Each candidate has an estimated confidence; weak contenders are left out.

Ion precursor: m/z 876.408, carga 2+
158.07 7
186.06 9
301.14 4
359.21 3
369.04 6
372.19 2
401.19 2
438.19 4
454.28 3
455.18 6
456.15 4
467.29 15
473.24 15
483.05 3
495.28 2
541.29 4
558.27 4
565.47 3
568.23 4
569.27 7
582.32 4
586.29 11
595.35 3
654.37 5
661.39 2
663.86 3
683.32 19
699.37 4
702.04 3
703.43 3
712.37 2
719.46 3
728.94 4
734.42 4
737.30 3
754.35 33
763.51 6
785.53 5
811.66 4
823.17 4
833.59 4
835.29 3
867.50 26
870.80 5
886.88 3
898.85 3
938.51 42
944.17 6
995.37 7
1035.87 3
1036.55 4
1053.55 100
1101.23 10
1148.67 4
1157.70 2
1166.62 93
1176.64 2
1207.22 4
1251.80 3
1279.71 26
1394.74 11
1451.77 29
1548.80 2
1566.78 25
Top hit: NADGDIIDALATDYER 0.99
Chemical formula: C73H114N20O30 | Calculated mass: 1750.8010 Da | Bonds covered: 11 of 15 | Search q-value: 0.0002 | Neutral mass: 1750.801 Da | Order not shown by the fragments: N1-A2, A9-L10, Y14-R16
Ions assigned: 467.29 -> y3 +YER, 582.32 -> y4 +D, 683.32 -> y5 +T, 754.35 -> y6 +A, 938.51 -> y8 +AL, 1053.55 -> y9 +D, 1166.62 -> y10 +I, 1279.71 -> y11 +I, 1394.74 -> y12 +D, 1451.77 -> y13 +G, 1566.78 -> y14 +D, 186.06 -> b2 +NA, 301.14 -> b3 +D, 473.24 -> b5 +GD, 586.29 -> b6 +I, 699.37 -> b7 +I, 737.30 -> y6-NH3, 1036.55 -> y9-NH3, 1148.67 -> y10-H2O, 1548.80 -> y14-H2O, 455.18 -> b5-H2O, 568.23 -> b6-H2O, 569.27 -> b6-NH3, 558.27 -> a6

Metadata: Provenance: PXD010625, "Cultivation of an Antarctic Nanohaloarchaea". The study cultivates the Antarctic nanohaloarchaeon Candidatus Nanohaloarchaeum antarcticus and shows it depends on the haloarchaeal host Halorubrum lacusprofundi. Proteomics of an enrichment co-culture rich in the nanohaloarchaeon assessed its metabolic pathways and the very large SPEARE protein. Protein from one culture was separated by gel electrophoresis into molecular-weight slices, and each slice was analysed. Experimental condition: run type: fraction series; organism: Candidatus Nanohaloarchaeum antarcticus with Halorubrum lacusprofundi (enrichment co-culture); material: cells (whole cell protein extract); extract: SDS-PAGE gel slice, in-gel trypsin digest; fraction: gel slice 52-95 kDa. Digested with trypsin. Tandem mass spectra were obtained on Orbitrap Fusion Lumos. Fragment tolerance: 0.5 m/z.